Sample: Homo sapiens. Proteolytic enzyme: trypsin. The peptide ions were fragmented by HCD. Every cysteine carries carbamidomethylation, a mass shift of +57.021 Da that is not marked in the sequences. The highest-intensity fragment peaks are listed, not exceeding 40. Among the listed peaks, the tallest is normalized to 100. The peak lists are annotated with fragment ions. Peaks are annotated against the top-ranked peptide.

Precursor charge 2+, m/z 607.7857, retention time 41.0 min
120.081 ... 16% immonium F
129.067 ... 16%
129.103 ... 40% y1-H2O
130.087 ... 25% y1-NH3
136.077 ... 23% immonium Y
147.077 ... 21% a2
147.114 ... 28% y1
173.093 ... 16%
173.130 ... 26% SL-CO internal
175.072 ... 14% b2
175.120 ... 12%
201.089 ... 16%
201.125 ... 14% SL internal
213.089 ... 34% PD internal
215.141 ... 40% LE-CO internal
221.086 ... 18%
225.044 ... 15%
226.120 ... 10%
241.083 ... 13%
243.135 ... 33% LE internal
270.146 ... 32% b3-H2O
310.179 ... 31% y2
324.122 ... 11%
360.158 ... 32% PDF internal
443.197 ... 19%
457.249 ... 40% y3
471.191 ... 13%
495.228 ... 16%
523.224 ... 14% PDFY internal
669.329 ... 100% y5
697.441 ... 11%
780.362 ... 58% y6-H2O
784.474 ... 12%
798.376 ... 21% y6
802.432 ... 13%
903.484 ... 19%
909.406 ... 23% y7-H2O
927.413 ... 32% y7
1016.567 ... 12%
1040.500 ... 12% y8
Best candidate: SSLEEPDFYK (confidence 0.99)
Modifications: none
Molecular formula: C55H79N11O20
Theoretical neutral mass: 1213.5503 Da
Precursor mass error: +5.4 ppm
Bond coverage: 7 of 9
From protein: Interleukin-12 subunit alpha (IL12A, P29459)
Position in protein: 181-190
Organism: Homo sapiens